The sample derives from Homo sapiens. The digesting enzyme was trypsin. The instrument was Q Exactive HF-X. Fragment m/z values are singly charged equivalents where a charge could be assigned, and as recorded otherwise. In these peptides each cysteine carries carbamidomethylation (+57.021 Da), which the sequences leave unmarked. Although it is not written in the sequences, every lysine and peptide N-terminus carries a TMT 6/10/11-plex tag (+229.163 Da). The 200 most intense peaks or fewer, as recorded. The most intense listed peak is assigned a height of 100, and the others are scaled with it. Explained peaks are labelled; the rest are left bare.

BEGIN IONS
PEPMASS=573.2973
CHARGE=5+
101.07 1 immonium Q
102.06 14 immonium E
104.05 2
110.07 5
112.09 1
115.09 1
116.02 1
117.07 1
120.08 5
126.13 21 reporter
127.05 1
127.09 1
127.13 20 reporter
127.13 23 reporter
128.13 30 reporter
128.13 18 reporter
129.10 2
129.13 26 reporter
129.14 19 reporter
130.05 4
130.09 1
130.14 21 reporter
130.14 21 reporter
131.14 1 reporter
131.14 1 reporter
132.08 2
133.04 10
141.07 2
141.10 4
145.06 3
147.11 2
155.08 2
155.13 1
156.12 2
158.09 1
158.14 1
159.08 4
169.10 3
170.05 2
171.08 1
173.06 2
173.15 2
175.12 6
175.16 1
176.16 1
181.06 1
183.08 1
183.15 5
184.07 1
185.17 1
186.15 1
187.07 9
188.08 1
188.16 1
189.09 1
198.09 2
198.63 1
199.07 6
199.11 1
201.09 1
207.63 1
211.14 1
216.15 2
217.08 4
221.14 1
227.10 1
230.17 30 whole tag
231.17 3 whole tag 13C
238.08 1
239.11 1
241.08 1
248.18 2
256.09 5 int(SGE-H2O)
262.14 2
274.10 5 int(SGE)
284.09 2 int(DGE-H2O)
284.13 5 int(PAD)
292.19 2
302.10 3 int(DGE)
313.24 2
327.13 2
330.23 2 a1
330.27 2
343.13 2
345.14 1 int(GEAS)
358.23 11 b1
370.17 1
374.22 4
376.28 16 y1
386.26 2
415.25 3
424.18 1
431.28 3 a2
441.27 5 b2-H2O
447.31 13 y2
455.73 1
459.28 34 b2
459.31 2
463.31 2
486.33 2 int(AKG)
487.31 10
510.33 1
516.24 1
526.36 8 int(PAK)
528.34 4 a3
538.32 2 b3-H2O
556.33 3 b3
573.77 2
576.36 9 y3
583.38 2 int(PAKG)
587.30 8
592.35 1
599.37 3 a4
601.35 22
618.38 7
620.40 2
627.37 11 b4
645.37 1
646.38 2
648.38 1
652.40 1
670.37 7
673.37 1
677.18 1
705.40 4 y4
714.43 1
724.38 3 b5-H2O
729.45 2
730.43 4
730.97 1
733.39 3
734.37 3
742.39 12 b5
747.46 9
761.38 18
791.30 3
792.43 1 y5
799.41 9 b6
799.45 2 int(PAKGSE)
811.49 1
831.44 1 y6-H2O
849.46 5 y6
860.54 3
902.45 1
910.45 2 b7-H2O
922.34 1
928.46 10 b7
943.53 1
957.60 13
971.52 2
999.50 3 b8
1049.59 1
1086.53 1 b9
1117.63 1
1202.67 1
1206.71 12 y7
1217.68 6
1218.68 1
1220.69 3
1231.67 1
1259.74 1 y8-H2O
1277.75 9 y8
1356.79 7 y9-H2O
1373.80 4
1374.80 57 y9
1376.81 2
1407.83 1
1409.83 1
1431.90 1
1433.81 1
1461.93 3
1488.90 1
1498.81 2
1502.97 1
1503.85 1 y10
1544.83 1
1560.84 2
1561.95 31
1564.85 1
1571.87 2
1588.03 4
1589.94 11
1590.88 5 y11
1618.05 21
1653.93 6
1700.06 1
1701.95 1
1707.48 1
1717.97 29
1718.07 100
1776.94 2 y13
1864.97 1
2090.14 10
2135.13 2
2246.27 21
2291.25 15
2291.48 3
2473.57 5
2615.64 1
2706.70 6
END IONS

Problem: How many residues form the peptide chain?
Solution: A total of 22 residues.

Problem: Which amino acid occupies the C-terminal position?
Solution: Lysine [K].

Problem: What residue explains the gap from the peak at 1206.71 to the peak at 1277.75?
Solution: A gap of 71.04 fits alanine (A), residue mass 71.04.

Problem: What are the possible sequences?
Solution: QTPADGEASGESEPAKGSEEAK, probability 99%

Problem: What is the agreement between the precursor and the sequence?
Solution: We calculate m/z 573.2973, so the error is +0.1 ppm.

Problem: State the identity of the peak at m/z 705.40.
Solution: The m/z 705.40 peak is y4, meaning the last 4 residues (EEAK), charge 1+.